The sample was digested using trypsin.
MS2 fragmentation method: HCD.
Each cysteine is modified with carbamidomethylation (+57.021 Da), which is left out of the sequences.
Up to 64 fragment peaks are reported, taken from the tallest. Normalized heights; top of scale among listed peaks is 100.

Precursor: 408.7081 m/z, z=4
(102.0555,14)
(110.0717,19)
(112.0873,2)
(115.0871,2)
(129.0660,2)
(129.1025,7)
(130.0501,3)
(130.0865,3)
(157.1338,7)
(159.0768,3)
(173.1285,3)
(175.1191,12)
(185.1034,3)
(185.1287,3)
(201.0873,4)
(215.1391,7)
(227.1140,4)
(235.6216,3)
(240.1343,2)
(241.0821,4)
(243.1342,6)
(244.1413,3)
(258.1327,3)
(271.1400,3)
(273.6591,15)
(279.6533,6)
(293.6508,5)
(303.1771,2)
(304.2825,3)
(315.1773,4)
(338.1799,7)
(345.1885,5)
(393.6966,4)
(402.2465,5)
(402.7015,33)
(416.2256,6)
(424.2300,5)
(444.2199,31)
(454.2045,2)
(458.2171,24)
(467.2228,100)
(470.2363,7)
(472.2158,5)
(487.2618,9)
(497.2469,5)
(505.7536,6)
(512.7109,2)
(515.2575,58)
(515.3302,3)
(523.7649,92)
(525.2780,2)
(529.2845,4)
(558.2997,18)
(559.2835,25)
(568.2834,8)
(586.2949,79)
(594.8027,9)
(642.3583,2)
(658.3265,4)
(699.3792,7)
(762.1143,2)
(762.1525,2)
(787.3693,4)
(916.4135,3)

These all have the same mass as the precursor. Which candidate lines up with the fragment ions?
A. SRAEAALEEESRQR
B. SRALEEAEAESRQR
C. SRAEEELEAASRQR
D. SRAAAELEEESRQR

(A)
b and y ions that find a matching peak: 17 for A, 6 for B, 7 for C and 12 for D.

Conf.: almost certain, 99%
Ions assigned:
* 175.12 = y(1)
* 303.18 = y(2)
* 273.66 = y(4)^2+
* 338.18 = y(5)^2+
* 402.70 = y(6)^2+
* 467.22 = y(7)^2+
* 523.76 = y(8)^2+
* 559.28 = y(9)^2+
* 594.80 = y(10)^2+
* 244.14 = b(2)
* 315.18 = b(3)
* 444.22 = b(4)
* 515.26 = b(5)
* 258.13 = b(5)^2+
* 586.29 = b(6)
* 293.65 = b(6)^2+
* 699.38 = b(7)
* 529.28 = y(4)-NH3
* 658.33 = y(5)-NH3
* 787.37 = y(6)-NH3
* 393.70 = y(6)-H2O^2+
* 916.41 = y(7)-NH3
* 458.22 = y(7)-H2O^2+
* 227.11 = b(2)-NH3
* 497.25 = b(5)-H2O
* 568.28 = b(6)-H2O
* 416.23 = a(4)
* 487.26 = a(5)
* 558.30 = a(6)
* 157.13 = int. AL-CO
* 185.13 = int. AL
* 201.09 = int. AE
* 215.14 = int. LE-CO
* 243.13 = int. LE
* 102.06 = imm E
* 112.09 = imm R-NH3